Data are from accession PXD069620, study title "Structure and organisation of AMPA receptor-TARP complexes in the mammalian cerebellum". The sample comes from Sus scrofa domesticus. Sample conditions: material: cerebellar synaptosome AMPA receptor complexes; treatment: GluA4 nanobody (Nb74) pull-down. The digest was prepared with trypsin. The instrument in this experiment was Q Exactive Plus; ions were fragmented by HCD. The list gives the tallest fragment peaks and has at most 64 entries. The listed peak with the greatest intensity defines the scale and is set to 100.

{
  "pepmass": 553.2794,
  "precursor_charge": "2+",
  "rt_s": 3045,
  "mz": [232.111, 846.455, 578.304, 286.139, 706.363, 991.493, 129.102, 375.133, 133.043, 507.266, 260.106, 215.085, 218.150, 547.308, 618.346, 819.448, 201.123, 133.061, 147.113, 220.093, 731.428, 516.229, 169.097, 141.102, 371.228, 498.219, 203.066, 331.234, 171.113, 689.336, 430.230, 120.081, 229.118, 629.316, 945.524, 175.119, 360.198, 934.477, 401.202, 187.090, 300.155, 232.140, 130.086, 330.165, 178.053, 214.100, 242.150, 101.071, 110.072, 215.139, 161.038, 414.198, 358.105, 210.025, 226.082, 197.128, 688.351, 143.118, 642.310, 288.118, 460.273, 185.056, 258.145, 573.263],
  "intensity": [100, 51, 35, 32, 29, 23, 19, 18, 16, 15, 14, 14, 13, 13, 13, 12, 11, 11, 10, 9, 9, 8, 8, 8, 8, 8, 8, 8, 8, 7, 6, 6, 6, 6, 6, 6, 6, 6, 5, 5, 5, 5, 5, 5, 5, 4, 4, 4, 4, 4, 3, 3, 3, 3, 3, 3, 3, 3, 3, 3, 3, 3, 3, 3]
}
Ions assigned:
ion	m/z
y1-H2O+	129.102
y1-NH3+	130.086
a1+	133.043
y1+	147.113
y2-NH3+	201.123
y2+	218.150
DL internal	229.118
a2+	232.111
b2+	260.106
ASE internal	288.118
DLA internal	300.155
SEI internal	330.165
y3+	331.234
b3+	375.133
LASE internal	401.202
y4+	460.273
y5+	547.308
y6+	618.346
y7+	731.428
y8+	846.455
y9+	945.524
Candidate sequences:
- C(+57.02)VDLASEIAK, very strong, 99%
Chemical formula: C46H80N12O17S | Monoisotopic mass: 1104.5485 Da | Error: -3.9 ppm | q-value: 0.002 | Order not fixed by the main ion series: none